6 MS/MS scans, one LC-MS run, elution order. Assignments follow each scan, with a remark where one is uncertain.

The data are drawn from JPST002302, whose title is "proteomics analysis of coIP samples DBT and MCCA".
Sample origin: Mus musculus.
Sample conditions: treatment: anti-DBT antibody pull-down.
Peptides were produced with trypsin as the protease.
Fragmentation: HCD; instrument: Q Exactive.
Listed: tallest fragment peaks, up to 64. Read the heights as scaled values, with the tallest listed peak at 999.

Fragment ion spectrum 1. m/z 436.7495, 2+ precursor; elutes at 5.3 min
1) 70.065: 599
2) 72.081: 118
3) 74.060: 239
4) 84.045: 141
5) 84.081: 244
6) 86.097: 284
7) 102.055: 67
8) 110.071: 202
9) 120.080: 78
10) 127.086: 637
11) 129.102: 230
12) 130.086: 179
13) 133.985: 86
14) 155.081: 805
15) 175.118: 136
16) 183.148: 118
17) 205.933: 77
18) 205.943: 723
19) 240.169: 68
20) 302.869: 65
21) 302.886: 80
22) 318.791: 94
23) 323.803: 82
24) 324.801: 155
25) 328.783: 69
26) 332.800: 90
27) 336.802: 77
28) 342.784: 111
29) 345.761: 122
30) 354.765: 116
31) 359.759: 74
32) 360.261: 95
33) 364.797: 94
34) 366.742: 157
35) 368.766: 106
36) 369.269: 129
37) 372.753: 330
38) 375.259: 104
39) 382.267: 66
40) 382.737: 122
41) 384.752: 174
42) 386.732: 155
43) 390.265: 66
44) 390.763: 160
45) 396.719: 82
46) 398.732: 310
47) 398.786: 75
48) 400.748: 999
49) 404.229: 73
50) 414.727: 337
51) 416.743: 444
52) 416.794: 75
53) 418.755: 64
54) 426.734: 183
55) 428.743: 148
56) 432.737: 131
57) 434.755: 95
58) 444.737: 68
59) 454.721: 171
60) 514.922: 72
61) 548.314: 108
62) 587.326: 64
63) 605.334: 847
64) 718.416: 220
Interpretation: GPIGSK[+57.0215]TR
Conf.: 0.65
Annotated peaks:
* 70.065 = imm. P
* 74.060 = imm. T
* 86.097 = imm. L/I
* 127.086 = a2
* 155.081 = b2
* 175.118 = y1
* 240.169 = a3
* 548.314 = y4
* 587.326 = y5-H2O
* 605.334 = y5
* 718.416 = y6

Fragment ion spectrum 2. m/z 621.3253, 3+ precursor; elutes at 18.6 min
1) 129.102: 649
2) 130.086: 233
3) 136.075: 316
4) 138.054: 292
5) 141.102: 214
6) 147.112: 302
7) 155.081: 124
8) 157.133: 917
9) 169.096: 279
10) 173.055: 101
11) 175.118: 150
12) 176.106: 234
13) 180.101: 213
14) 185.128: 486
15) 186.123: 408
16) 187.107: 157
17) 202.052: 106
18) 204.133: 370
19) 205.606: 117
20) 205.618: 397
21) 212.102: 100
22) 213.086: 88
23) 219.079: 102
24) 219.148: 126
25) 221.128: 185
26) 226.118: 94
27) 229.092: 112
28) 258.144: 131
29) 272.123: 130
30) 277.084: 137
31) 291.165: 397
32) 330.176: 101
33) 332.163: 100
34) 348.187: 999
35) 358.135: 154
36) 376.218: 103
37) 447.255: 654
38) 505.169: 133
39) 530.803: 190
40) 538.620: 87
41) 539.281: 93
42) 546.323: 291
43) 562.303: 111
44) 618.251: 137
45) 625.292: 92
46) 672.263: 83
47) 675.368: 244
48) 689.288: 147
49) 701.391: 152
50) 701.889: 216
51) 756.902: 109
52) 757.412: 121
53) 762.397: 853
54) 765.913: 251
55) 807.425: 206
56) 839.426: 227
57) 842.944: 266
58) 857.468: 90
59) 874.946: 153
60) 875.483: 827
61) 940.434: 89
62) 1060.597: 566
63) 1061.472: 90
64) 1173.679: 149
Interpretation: LAM[+15.9949]ENNIK[+57.0215]LSEVVGSGK
Conf.: 0.90
Mods: oxidation on M3 and carbamidomethylation on K8
Formula: C78H136N22O28S
Matched intensity: 73%
Bond coverage: 15 of 16
Protein: Lipoamide acyltransferase component of branched-chain alpha-keto acid dehydrogenase complex, mitochondrial (Dbt, P53395)
Position in protein: 180-196
Order not shown by the fragments: none
Annotated peaks:
* 129.102 = y1-H2O
* 130.086 = y1-NH3
* 147.112 = y1
* 157.133 = a2
* 185.128 = b2
* 186.123 = y2-H2O
* 187.107 = y2-NH3
* 204.133 = y2
* 219.079 = int AM[+15.9949]
* 229.092 = int NN
* 277.084 = int M[+15.9949]E
* 291.165 = y3
* 330.176 = y4-H2O
* 332.163 = b3
* 348.187 = y4
* 358.135 = int ENN
* 447.255 = y5
* 505.169 = int M[+15.9949]ENN
* 530.803 = y10²⁺
* 546.323 = y6
* 625.292 = b6-CH4SO
* 672.263 = b6-NH3
* 675.368 = y7
* 689.288 = b6
* 701.391 = y13²⁺
* 701.889 = y13²⁺ isotope
* 756.902 = y14-H2O²⁺
* 762.397 = y8
* 765.913 = y14²⁺
* 807.425 = y15-CH4SO²⁺
* 839.426 = y15²⁺
* 842.944 = y16-CH4SO²⁺
* 857.468 = y9-H2O
* 874.946 = y16²⁺
* 875.483 = y9
* 1060.597 = y10
* 1173.679 = y11

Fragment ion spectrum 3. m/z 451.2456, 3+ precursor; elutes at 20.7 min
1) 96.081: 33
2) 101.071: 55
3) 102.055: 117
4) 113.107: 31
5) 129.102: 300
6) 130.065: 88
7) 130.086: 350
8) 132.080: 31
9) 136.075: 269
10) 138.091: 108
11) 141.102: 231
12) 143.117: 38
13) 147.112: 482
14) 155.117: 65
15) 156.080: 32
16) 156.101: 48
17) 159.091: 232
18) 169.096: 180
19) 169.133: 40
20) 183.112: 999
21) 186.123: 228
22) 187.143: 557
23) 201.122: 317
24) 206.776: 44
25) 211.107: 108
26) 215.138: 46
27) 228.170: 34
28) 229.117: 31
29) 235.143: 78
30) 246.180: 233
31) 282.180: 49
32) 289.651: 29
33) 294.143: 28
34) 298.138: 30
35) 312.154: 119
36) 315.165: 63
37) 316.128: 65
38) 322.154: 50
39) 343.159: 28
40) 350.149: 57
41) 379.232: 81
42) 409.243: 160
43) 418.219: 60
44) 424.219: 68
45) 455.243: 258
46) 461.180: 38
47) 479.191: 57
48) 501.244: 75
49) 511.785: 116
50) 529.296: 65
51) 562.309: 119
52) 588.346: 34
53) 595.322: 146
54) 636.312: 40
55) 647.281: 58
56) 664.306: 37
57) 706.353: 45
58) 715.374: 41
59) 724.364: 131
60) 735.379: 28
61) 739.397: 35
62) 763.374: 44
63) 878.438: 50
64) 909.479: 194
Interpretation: EVTIK[+57.0215]EWYVK
Conf.: 0.75
Annotated peaks:
* 102.055 = a1
* 129.102 = y1-H2O
* 130.086 = y1-NH3
* 136.075 = imm. Y
* 147.112 = y1
* 159.091 = imm. W
* 187.143 = int TI-CO
* 201.122 = a2
* 211.107 = b2-H2O
* 215.138 = int TI
* 228.170 = y2-H2O
* 229.117 = b2
* 246.180 = y2
* 289.651 = y4-NH3²⁺
* 312.154 = b3-H2O
* 315.165 = int K[+57.0215]E
* 316.128 = int EW
* 322.154 = int WY-CO
* 350.149 = int WY
* 409.243 = y3
* 455.243 = y6²⁺
* 461.180 = int EWY-H2O
* 479.191 = int EWY
* 501.244 = int K[+57.0215]EW
* 511.785 = y7²⁺
* 529.296 = int TIK[+57.0215]E
* 562.309 = y8²⁺
* 595.322 = y4
* 664.306 = int K[+57.0215]EWY
* 706.353 = y5-H2O
* 724.364 = y5
* 739.397 = b6-H2O
* 909.479 = y6

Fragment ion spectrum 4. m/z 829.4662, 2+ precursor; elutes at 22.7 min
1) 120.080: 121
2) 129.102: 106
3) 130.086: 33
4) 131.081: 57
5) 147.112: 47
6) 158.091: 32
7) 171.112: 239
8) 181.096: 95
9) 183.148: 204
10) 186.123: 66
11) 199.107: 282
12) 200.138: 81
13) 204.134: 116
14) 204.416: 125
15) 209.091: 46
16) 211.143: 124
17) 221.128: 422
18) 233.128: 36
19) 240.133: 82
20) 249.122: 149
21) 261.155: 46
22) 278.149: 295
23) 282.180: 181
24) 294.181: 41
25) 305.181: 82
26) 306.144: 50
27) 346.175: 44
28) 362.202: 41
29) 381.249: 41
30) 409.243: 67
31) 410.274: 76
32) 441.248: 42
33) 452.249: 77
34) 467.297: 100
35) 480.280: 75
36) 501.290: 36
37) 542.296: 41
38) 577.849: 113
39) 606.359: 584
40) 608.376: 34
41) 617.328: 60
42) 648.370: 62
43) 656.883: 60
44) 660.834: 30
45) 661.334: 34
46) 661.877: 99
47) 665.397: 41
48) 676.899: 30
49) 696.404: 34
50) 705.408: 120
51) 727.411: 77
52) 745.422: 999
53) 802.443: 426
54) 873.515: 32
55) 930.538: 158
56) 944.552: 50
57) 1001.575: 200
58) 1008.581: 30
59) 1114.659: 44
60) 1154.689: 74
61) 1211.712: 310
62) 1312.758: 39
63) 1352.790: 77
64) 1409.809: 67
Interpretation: TFPTPIAK[+57.0215]PPVFTGK
Conf.: 0.75
Annotated peaks:
* 120.080 = imm. F
* 129.102 = y1-H2O
* 130.086 = y1-NH3
* 147.112 = y1
* 171.112 = int PT-CO
* 181.096 = int PT-H2O
* 183.148 = int PI-CO
* 186.123 = y2-H2O
* 199.107 = int PT
* 204.134 = y2
* 211.143 = int PI
* 221.128 = a2
* 249.122 = b2
* 282.180 = int PIA
* 294.181 = int PPV
* 305.181 = y3
* 306.144 = int FTG
* 346.175 = b3
* 409.243 = int PTPI
* 441.248 = int PPVF
* 452.249 = y4
* 467.297 = int PIAK[+57.0215]
* 480.280 = int PTPIA
* 501.290 = y9²⁺
* 542.296 = int PPVFT
* 606.359 = y11²⁺
* 648.370 = y6
* 656.883 = y12²⁺
* 665.397 = int PTPIAK[+57.0215]
* 696.404 = y13-H2O²⁺
* 705.408 = y13²⁺
* 727.411 = y7-H2O
* 745.422 = y7
* 930.538 = y8
* 1001.575 = y9
* 1114.659 = y10
* 1211.712 = y11
* 1312.758 = y12
* 1409.809 = y13

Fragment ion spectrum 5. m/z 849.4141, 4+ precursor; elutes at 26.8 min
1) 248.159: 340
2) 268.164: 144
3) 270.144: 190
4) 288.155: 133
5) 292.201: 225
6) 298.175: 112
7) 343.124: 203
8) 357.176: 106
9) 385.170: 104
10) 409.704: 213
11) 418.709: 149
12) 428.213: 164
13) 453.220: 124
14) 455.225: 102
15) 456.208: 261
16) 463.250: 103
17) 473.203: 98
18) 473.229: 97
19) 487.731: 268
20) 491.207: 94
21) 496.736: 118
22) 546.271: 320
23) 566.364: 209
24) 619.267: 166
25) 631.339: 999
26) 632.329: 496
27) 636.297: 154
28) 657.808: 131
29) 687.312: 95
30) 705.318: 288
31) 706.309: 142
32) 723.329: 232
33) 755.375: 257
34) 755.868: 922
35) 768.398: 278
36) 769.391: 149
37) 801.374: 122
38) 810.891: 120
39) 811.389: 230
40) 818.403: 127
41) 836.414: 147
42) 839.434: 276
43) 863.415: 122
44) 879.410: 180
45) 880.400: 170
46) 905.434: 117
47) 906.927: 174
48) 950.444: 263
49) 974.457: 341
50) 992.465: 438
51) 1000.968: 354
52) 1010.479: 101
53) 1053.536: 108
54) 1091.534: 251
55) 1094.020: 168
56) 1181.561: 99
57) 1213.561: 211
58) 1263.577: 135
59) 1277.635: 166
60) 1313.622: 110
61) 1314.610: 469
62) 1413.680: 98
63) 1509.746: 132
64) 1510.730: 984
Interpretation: QSSGLYSLSSVVSVTSSSQPVTC[+57.0215]N[+0.9840]VAHPATNTK
Conf.: 0.95
Mods: carbamidomethylation on C23 and deamidation on N24
Formula: C142H232N40O54S
Matched intensity: 68%
Bond coverage: 19 of 32
Order not shown by the fragments: Q1-Y6, S13-V14, S18-Q19, N24-V25, P28-A29, T30-N31, T32-K33
Annotated peaks:
* 248.159 = y2
* 270.144 = int PAT
* 288.155 = int SLS
* 298.175 = int PVT
* 343.124 = b4-NH3
* 455.225 = b5-H2O
* 456.208 = b5-NH3
* 463.250 = y4
* 619.267 = b6-NH3
* 631.339 = y6
* 636.297 = b6
* 657.808 = y12²⁺
* 705.318 = b7-H2O
* 706.309 = b7-NH3
* 723.329 = b7
* 755.868 = y14²⁺
* 768.398 = y7
* 810.891 = y15-H2O²⁺
* 811.389 = y15-NH3²⁺
* 818.403 = b8-H2O
* 836.414 = b8
* 839.434 = y8
* 863.415 = y16²⁺
* 905.434 = b9-H2O
* 906.927 = y17²⁺
* 950.444 = y18²⁺
* 992.465 = b10-H2O
* 1000.968 = y19²⁺
* 1010.479 = b10
* 1053.536 = y10
* 1091.534 = b11-H2O
* 1094.020 = y21²⁺
* 1213.561 = y11
* 1277.635 = b13-H2O
* 1314.610 = y12
* 1413.680 = y13
* 1509.746 = y29-NH3²⁺
* 1510.730 = y14

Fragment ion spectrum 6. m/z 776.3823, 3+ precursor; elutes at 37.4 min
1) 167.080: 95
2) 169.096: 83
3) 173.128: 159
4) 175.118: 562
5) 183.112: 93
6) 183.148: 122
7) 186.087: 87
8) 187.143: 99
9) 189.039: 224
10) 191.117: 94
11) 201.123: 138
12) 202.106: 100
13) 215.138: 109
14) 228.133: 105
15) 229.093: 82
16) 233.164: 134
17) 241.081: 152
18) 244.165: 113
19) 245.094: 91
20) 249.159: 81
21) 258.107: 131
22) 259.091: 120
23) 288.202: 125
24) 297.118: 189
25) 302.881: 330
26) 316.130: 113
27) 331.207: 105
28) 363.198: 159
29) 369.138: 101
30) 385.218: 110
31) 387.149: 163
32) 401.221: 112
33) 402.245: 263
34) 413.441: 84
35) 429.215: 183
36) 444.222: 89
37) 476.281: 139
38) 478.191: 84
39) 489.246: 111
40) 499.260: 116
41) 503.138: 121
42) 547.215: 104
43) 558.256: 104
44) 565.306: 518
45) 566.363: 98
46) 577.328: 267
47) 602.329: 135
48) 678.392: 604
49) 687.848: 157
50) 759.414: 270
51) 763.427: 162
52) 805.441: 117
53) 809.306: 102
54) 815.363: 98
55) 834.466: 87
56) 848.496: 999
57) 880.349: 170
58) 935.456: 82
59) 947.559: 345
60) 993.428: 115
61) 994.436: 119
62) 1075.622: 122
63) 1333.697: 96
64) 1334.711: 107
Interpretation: QGQ[+0.9840]YSPM[+15.9949]AIEEQVAVIYAGVR isolated at M+1
Conf.: 0.90
Mods: deamidation on Q3 and oxidation on M7
Formula: C102H160N26O34S
Matched intensity: 59%
Bond coverage: 13 of 20
Protein: ATP synthase F(1) complex subunit alpha, mitochondrial (Atp5f1a, Q03265)
Position in protein: 473-493
Order not shown by the fragments: Q1-G2, Q3-Y4, S5-M7, A14-V15, G19-V20
Annotated peaks:
* 175.118 = y1
* 186.087 = b2
* 228.133 = int QV
* 241.081 = int EE-H2O
* 245.094 = int PM[+15.9949]
* 258.107 = int EQ
* 259.091 = int EE
* 297.118 = b3-H2O
* 316.130 = int PM[+15.9949]A
* 331.207 = y3
* 369.138 = int EEQ-H2O
* 385.218 = y4-NH3
* 387.149 = int EEQ
* 402.245 = y4
* 429.215 = int PM[+15.9949]AI
* 478.191 = b4
* 547.215 = b5-H2O
* 558.256 = int PM[+15.9949]AIE
* 565.306 = y5
* 678.392 = y6
* 759.414 = y14²⁺
* 809.306 = b7
* 848.496 = y8
* 880.349 = b8
* 947.559 = y9
* 993.428 = b9
* 994.436 = b9 isotope
* 1075.622 = y10
* 1333.697 = y12
* 1334.711 = y12 isotope